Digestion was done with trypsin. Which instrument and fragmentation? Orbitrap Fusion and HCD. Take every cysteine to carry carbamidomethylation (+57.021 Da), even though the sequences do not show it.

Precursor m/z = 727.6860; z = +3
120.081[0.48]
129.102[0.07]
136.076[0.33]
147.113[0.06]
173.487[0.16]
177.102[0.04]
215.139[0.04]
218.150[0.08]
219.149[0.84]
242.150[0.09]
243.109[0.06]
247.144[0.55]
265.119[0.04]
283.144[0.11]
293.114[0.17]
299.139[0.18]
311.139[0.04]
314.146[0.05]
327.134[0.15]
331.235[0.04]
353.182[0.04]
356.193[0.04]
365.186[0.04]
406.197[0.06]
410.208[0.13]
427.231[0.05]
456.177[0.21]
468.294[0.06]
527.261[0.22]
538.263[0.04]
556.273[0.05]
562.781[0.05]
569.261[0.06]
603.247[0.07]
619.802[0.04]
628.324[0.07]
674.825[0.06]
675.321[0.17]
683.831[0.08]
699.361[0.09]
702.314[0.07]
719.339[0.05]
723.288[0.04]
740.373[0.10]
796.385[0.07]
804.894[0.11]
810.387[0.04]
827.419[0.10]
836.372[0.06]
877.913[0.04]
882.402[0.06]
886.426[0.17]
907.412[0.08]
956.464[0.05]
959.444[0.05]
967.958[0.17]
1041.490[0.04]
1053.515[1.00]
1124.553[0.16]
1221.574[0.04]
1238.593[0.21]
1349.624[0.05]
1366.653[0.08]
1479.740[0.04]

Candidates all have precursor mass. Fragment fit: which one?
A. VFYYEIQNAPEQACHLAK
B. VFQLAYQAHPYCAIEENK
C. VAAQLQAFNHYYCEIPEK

(A)

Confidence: confident, 99%
Peak annotations:
m/z 120.08: imm(F)
m/z 129.10: y1-H2O
m/z 136.08: imm(Y)
m/z 147.11: y1
m/z 218.15: y2
m/z 219.15: a2
m/z 242.15: int(IQ)
m/z 243.11: int(QN)
m/z 247.14: b2
m/z 265.12: int(YE-CO)
m/z 283.14: int(FY-CO)
m/z 293.11: int(YE)
m/z 299.14: int(YY-CO)
m/z 311.14: int(FY)
m/z 314.15: int(QNA)
m/z 327.13: int(YY)
m/z 331.24: y3
m/z 356.19: int(IQN)
m/z 406.20: int(YEI)
m/z 410.21: b3
m/z 427.23: int(IQNA)
m/z 456.18: int(YYE)
m/z 468.29: y4
m/z 527.26: y9²⁺
m/z 562.78: y10²⁺
m/z 569.26: int(YYEI)
m/z 603.25: int(FYYE)
m/z 619.80: y11²⁺
m/z 628.32: y5
m/z 674.83: y12-H2O²⁺
m/z 675.32: y12-NH3²⁺
m/z 683.83: y12²⁺
m/z 699.36: y6
m/z 702.31: b5
m/z 723.29: int(PEQACH)
m/z 740.37: y13²⁺
m/z 796.39: y14-NH3²⁺
m/z 804.89: y14²⁺
m/z 810.39: y7-NH3
m/z 827.42: y7
m/z 877.91: y15-NH3²⁺
m/z 886.43: y15²⁺
m/z 956.46: y8
m/z 959.44: y16-NH3²⁺
m/z 967.96: y16²⁺
m/z 1041.49: y17²⁺
m/z 1053.52: y9
m/z 1124.55: y10
m/z 1221.57: y11-NH3
m/z 1238.59: y11
m/z 1349.62: y12-NH3
m/z 1366.65: y12
m/z 1479.74: y13